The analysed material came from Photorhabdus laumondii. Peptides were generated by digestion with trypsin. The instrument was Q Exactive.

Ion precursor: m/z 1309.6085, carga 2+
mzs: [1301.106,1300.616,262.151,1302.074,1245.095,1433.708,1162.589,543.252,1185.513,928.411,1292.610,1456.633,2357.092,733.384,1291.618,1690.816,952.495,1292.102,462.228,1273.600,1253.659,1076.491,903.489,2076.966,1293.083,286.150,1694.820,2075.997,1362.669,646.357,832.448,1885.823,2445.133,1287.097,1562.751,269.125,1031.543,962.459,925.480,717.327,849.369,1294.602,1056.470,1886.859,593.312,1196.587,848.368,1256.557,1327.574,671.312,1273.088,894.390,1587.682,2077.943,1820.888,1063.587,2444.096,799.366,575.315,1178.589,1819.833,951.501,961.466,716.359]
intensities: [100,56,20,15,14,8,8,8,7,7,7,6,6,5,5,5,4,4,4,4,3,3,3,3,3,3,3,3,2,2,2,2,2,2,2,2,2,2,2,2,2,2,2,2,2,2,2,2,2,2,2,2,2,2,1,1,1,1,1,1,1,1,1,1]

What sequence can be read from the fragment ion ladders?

Precursor m/z = 1309.6085, charge = 2+, neutral mass = 2617.202 Da.

y series, read from the C-terminus, starting from water plus a proton (19.018):
y2 262.151: +243.133 = a mass that would fit D + K, or R + S
y4 462.228: +200.077 = a mass that would fit A + E
y5 575.315: +113.087 = L/I
y6 646.357: +71.042 = A
y7 733.384: +87.027 = S
y8 832.448: +99.064 = V
y9 903.489: +71.041 = A
y10 1031.543: +128.054 = Q
y11 1162.589: +131.046 = M
y12 1291.618: +129.029 = E
y13 1362.669: +71.051 = A
y14 1433.708: +71.039 = A
y15 1562.751: +129.043 = E
y16 1690.816: +128.065 = Q
Going from the last y ion to the whole peptide (MH+): 927.39 = an unresolved gap

b ladder, read from the N-terminal end, beginning with a proton (1.007):
b2 286.150: +285.143 = a mass that would fit E + R, or V + W
b4 543.252: +257.102 = a mass that would fit A + W, or C(+57.02) + P, or E + Q
b5 671.312: +128.060 = Q
b6 799.366: +128.054 = Q
b7 928.411: +129.045 = E
b8 1056.470: +128.059 = Q
b9 1185.513: +129.043 = E
b10 1256.557: +71.044 = A
b12 1456.633: +200.076 = a mass that would fit A + E
b13 1587.682: +131.049 = M
b ion 2357.092: +769.410 = an unresolved gap
Going from the last b ion to the whole peptide (MH+ minus water): 243.11 = a mass that would fit D + K, or G + W

Partial sequence: [285.143 Da][257.102 Da]QQEQEAAEMQAVSAL[200.077 Da][243.133 Da]. L is written for L/I.

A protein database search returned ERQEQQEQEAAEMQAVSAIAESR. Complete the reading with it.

285.143 Da is ER, whose residues add up to 285.144.
257.102 Da is QE, whose residues add up to 257.101.
200.077 Da is AE, whose residues add up to 200.080.
243.133 Da is SR, whose residues add up to 243.133.
Whole peptide: calculated 2617.204 Da, measured 2617.202.

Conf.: firm
Peak identities:
| m/z | ion |
|---|---|
| 1301.106 | prec-NH3²⁺ |
| 1300.616 | prec-H2O²⁺ |
| 262.151 | y2 |
| 1245.095 | y22²⁺ |
| 1433.708 | y14 |
| 1162.589 | y11 |
| 543.252 | b4 |
| 1185.513 | b9 |
| 928.411 | b7 |
| 1292.610 | y12 isotope |
| 1456.633 | b12 |
| 2357.092 | b21 |
| 733.384 | y7 |
| 1291.618 | y12 |
| 1690.816 | y16 |
| 462.228 | y4 |
| 1273.600 | y12-H2O |
| 903.489 | y9 |
| 286.150 | b2 |
| 2075.997 | y19 |
| 1362.669 | y13 |
| 646.357 | y6 |
| 832.448 | y8 |
| 1885.823 | b16 |
| 2445.133 | b22 isotope |
| 1562.751 | y15 |
| 269.125 | b2-NH3 |
| 1031.543 | y10 |
| 849.369 | b14-H2O²⁺ |
| 1056.470 | b8 |
| 1256.557 | b10 |
| 1327.574 | b11 |
| 671.312 | b5 |
| 1587.682 | b13 |
| 2444.096 | b22 |
| 799.366 | b6 |
| 575.315 | y5 |
| 1819.833 | y17 |
| 716.359 | y7-NH3 |